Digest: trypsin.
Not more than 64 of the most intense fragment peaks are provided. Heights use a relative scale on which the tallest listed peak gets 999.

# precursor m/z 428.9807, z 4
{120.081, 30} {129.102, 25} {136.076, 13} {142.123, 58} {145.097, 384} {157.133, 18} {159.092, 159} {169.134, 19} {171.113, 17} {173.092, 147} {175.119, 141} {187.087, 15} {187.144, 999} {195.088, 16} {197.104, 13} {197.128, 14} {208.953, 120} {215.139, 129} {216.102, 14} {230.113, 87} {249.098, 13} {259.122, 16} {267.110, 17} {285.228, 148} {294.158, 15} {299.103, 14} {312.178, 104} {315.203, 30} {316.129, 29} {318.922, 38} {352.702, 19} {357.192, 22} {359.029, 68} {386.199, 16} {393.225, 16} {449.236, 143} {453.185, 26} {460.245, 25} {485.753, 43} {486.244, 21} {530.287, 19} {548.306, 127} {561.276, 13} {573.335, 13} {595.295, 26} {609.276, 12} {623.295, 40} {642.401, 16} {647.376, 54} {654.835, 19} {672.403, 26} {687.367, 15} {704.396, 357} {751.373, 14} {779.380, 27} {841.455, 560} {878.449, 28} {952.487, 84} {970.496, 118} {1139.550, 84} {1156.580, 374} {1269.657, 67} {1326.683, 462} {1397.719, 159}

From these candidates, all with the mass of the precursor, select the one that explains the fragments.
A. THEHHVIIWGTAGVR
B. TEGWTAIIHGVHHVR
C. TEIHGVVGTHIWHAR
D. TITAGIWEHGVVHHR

TITAGIWEHGVVHHR, choice D. b and y ions that find a matching peak: 1 for A, 6 for B, 1 for C and 16 for D.

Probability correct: 99%
Peaks accounted for:
145.097: int TA-CO
159.092: immonium W
171.113: int GI
173.092: int TA
175.119: y1
187.144: a2
195.088: int HG
197.128: b2-H2O
215.139: b2
230.113: int TAG
249.098: int EH-H2O
267.110: int EH
294.158: int HGV
312.178: y2
316.129: int WE
352.702: y6²⁺
357.192: int GIW
386.199: y9³⁺
393.225: int HGVV
449.236: y3
485.753: y8²⁺
548.306: y4
647.376: y5
654.835: y11-H2O²⁺
687.367: y6-NH3
704.396: y6
841.455: y7
952.487: y8-H2O
970.496: y8
1139.550: y9-NH3
1156.580: y9
1269.657: y10
1326.683: y11
1397.719: y12